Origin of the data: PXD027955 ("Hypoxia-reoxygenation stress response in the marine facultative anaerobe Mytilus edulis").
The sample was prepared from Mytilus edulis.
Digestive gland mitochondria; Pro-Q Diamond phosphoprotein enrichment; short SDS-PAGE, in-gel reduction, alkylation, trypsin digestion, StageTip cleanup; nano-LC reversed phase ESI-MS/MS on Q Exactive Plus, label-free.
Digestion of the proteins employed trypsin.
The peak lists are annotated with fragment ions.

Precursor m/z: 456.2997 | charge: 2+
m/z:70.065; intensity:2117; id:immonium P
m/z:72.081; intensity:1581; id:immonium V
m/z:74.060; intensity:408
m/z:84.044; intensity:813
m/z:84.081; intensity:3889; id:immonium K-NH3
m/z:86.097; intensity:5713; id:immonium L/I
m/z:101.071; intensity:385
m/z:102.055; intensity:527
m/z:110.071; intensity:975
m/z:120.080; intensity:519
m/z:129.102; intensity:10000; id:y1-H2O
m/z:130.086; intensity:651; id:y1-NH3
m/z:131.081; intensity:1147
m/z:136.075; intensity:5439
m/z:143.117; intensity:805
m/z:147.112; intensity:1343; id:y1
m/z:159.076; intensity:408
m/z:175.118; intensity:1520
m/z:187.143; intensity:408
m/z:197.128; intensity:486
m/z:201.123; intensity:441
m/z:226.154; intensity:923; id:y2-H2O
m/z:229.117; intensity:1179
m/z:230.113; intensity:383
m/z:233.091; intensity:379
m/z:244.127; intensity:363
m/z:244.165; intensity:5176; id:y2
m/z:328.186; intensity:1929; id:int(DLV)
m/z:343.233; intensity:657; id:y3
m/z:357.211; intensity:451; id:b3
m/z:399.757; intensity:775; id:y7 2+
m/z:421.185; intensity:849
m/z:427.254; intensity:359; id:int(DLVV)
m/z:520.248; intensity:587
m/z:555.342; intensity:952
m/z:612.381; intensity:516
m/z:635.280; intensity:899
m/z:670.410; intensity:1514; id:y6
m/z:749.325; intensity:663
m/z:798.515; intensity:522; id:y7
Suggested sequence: IKDLVVPK
Certainty: 50%
Close rivals: LKDLVVPK (50%)
Mass alone cannot separate the I and L versions.
Neutral mass: 910.585 Da